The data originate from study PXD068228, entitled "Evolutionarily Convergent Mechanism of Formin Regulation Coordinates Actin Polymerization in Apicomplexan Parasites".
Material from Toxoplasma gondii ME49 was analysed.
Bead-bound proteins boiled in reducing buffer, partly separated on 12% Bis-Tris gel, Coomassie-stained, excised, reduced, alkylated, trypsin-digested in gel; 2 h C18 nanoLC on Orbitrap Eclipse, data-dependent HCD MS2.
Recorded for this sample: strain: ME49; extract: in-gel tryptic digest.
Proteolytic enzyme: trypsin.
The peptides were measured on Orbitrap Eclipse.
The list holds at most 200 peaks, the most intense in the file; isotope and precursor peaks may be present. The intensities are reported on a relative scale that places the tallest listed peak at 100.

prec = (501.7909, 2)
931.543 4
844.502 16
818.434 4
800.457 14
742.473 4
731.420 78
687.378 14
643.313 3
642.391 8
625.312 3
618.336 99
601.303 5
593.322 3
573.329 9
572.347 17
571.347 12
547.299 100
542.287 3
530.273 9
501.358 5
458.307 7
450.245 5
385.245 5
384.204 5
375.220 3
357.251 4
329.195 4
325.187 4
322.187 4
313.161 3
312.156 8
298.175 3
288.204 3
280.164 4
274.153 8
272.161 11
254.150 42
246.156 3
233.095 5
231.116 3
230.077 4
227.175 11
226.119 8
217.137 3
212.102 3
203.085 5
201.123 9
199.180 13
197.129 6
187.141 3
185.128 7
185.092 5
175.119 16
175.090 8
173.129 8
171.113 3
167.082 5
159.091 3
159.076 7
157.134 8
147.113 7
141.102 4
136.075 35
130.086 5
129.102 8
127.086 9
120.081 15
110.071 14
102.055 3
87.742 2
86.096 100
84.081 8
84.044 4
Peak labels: y1 +R at 175.119; y2 +F at 322.187; y3 +Q at 450.245; y4 +P at 547.299; y4^2 at 274.153; y5 +A at 618.336; y6 +L at 731.420; y7 +L at 844.502; y8 +S at 931.543; b2 +AS at 159.076; b3 +L at 272.161; b4 +L at 385.245; y4-17 at 530.273; y5-17 at 601.303; b3-18 at 254.150; a4 at 357.251; int. LA-28 at 157.134; int. SL-28 at 173.129; int. LA at 185.128; int. LL-28 at 199.180; int. SL at 201.123; int. PQ at 226.119; int. LL at 227.175; immonium Q-17 at 84.044; immonium L/I at 86.096; immonium F at 120.081
Plausible peptides:
- ASLLAPQFR: 0.99
Modified residues: none | Chemical formula: C46H75N13O12 | Mass error: +1.4 ppm | Share of listed intensity explained: 67% | Bonds covered: 8 of 8 | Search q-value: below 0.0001 | Protein: ubiquitinyl hydrolase 1 (TGME49_315860, S8ETM4) | Residues: 681-689 | Residues whose order the peaks leave open: none